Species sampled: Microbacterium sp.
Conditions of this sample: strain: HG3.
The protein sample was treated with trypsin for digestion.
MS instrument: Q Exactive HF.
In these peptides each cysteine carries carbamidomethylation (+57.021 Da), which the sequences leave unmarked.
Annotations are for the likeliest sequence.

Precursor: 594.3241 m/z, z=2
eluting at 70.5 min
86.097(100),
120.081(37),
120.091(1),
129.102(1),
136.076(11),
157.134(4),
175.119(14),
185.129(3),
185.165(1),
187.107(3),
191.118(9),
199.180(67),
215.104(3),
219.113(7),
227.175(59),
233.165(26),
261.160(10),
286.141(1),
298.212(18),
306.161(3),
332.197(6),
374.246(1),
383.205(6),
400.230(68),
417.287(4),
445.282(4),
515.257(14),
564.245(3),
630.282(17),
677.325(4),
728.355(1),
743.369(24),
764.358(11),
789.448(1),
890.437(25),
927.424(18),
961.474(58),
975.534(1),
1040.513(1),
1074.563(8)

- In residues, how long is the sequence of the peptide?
  Length: 10 residues.

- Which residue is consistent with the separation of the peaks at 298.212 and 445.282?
  The gap comes to 147.070. The residue that fits is phenylalanine (F), residue mass 147.068.

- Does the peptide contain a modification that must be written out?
  No.

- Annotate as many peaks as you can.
  86.097 immonium L/I | 120.081 immonium F | 157.134 int(LA-28) | 175.119 y1 | 185.129 int(LA) | 191.118 int(AF-28) | 199.180 a2 | 219.113 int(AF) | 227.175 b2 | 233.165 int(FL-28) | 261.160 int(FL) | 298.212 b3 | 332.197 int(LAF) | 383.205 y3-17 | 400.230 y3 | 417.287 a4 | 445.282 b4 | 515.257 y4 | 630.282 y5 | 743.369 y6 | 890.437 y7 | 961.474 y8 | 1074.563 y9

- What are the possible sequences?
  ILAFLDDPQR - 99%

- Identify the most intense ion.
  m/z 86.097 is immonium L/I: the immonium ion of leucine or isoleucine.

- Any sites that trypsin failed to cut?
  No site was missed.